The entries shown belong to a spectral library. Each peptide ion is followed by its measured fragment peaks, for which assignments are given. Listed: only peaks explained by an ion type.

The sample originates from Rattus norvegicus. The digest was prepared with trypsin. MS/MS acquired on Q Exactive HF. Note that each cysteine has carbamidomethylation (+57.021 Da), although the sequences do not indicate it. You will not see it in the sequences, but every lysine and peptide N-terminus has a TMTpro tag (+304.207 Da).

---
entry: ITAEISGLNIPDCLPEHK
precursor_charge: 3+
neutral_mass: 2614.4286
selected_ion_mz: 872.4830
Mz: [110.071, 183.149, 200.139, 211.144, 213.087, 227.103, 228.134, 285.156, 305.215, 372.188, 373.118, 390.304, 418.299, 451.320, 486.202, 519.346, 588.379, 590.383, 691.434, 717.422, 719.427, 814.474, 832.511, 901.532, 919.543, 927.559, 958.554, 976.565, 1061.653, 1087.592, 1089.651, 1175.701, 1203.693, 1299.670, 1316.776]
ab: [27.0, 5.4, 4.4, 4.1, 7.7, 3.7, 6.8, 4.1, 25.5, 5.7, 18.7, 7.4, 22.8, 51.6, 6.1, 8.4, 43.4, 14.7, 4.4, 14.2, 77.7, 100.0, 46.3, 15.0, 18.7, 9.7, 30.9, 45.5, 4.0, 11.2, 20.0, 5.1, 38.3, 78.6, 20.8]
annotation: ["imm H", "int(IP-CO)", "int(LN-CO)", "int(IP)", "int(PD)", "int(PE)", "int(LN)", "int(GLN)", "whole tag", "int(SGLN)", "int(PDC)", "a1", "b1", "y1", "int(IPDC)", "b2", "y2", "b3", "a4", "y3", "b4", "y4", "b5", "b6-H2O", "b6", "y5", "b7-H2O", "b7", "a8", "y6", "b8", "a9", "b9", "y8", "b10"]
Estimated confidence: almost certain

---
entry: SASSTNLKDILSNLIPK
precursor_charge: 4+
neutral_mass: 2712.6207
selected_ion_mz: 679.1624
Mz: [200.139, 201.123, 202.082, 228.134, 229.118, 305.214, 315.166, 392.246, 428.250, 451.320, 463.283, 548.337, 548.372, 550.315, 619.336, 637.347, 661.418, 661.457, 720.384, 738.395, 774.501, 775.461, 834.428, 852.437, 965.521, 1380.800, 1397.823, 1494.835, 1495.829, 1512.851, 1597.939, 1608.913, 1625.934, 1711.020, 1739.016, 1808.037, 1826.051, 1922.081, 1940.093, 2025.182, 2053.177]
ab: [1.7, 3.0, 2.5, 1.3, 1.6, 5.1, 3.3, 1.3, 1.9, 15.3, 2.3, 8.0, 100.0, 4.3, 4.5, 5.9, 5.9, 4.4, 6.9, 6.7, 1.1, 5.3, 2.5, 12.3, 7.3, 3.3, 21.0, 1.9, 4.1, 68.0, 2.8, 2.8, 30.8, 1.6, 15.9, 6.4, 8.1, 7.5, 26.0, 2.7, 20.2]
annotation: ["int(NL-CO)", "int(LS)", "int(SN)", "int(NL)", "int(DI)", "whole tag", "int(LSN)", "b1", "int(ILSN)", "y1", "b2", "int(KD)", "y2", "b3", "b4-H2O", "b4", "int(LKD)", "y3", "b5-H2O", "b5", "int(LKDI)", "int(NLKD)", "b6-H2O", "b6", "b7", "b8-NH3", "b8", "b9-H2O", "b9-NH3", "b9", "a10", "b10-NH3", "b10", "a11", "b11", "b12-H2O", "b12", "b13-H2O", "b13", "a14", "b14"]
Estimated confidence: almost certain

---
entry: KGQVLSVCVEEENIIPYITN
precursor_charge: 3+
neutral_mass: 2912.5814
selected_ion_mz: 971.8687
Mz: [136.076, 187.144, 200.140, 211.144, 215.139, 216.098, 217.082, 226.082, 228.134, 229.118, 233.129, 234.109, 241.082, 244.093, 259.093, 261.124, 305.215, 329.182, 347.193, 355.125, 373.135, 374.208, 378.202, 389.150, 461.802, 475.255, 518.192, 589.298, 590.281, 607.309, 720.394, 737.516, 922.596, 1021.666, 1134.749, 1203.771, 1221.782, 1292.855, 1302.841, 1320.850, 1452.886, 1480.881, 1551.955, 1579.949, 1680.994, 1708.992, 1949.063, 2063.104, 2307.290]
ab: [10.7, 3.2, 3.0, 3.6, 12.0, 2.5, 4.5, 3.2, 2.7, 2.9, 40.9, 19.8, 5.0, 6.1, 7.0, 89.2, 4.7, 3.9, 8.8, 3.3, 2.5, 36.6, 2.4, 4.8, 3.7, 17.2, 3.1, 3.5, 4.9, 64.7, 6.8, 9.3, 8.1, 29.8, 55.0, 12.9, 47.2, 5.9, 29.6, 72.6, 17.5, 99.0, 6.2, 74.6, 4.9, 100.0, 5.1, 29.0, 5.1]
annotation: ["imm Y", "int(IT-CO)", "int(QV-CO)", "int(IP)", "int(IT)", "y2-H2O", "y2-NH3", "int(EN-H2O)", "int(QV)", "int(VE)", "int(PY-CO)", "y2", "int(EE-H2O)", "int(EN)", "int(EE)", "int(PY)", "whole tag", "y3-H2O", "y3", "int(EEN-H2O)", "int(EEN)", "int(IPY)", "int(YIT)", "int(CVE)", "b3²⁺", "int(PYIT)", "int(CVEE)", "y5-H2O", "y5-NH3", "y5", "y6", "b1", "b3", "b4", "b5", "b6-H2O", "b6", "a7", "b7-H2O", "b7", "a8", "b8", "a9", "b9", "a10", "b10", "b12-H2O", "b13-H2O", "b15"]
Estimated confidence: almost certain

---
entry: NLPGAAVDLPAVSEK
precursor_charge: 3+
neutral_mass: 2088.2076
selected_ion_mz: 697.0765
Mz: [141.102, 143.118, 155.082, 169.097, 171.113, 183.149, 187.107, 211.144, 215.103, 226.119, 268.165, 282.181, 286.140, 297.156, 305.214, 355.198, 357.177, 419.258, 451.320, 504.347, 511.251, 532.342, 562.352, 580.362, 629.394, 649.384, 667.395, 686.416, 729.458, 748.454, 757.453, 766.463, 800.497, 828.490, 837.500, 916.544, 927.559, 934.553, 1024.574, 1042.586, 1047.636, 1127.679, 1155.670, 1162.664]
ab: [20.4, 7.3, 4.9, 45.6, 6.5, 2.7, 2.6, 2.3, 4.4, 6.3, 13.5, 2.8, 11.7, 6.1, 11.6, 2.9, 2.1, 23.3, 55.6, 10.8, 23.3, 81.2, 3.4, 29.2, 6.9, 4.7, 96.6, 75.4, 5.9, 2.4, 97.4, 39.9, 3.5, 95.1, 21.8, 5.7, 18.3, 100.0, 2.8, 97.0, 2.3, 4.6, 30.1, 3.9]
annotation: ["int(PA-CO)", "int(AV-CO)", "int(PG)", "int(PA)", "int(AV)", "int(LP-CO)", "int(VS)", "int(LP)", "int(VD)", "int(PGA)", "int(LPG)", "int(LPA)", "int(AVD)", "int(PGAA)", "whole tag", "int(PAVS)", "int(AAVD)", "b1", "y1", "a2", "int(PGAAVD)", "b2", "y2-H2O", "y2", "b3", "y3-H2O", "y3", "b4", "a5", "y4-H2O", "b5", "y4", "a6", "b6", "y5", "y6-H2O", "b7", "y6", "b8-H2O", "b8", "y7", "a9", "b9", "y8"]
Estimated confidence: almost certain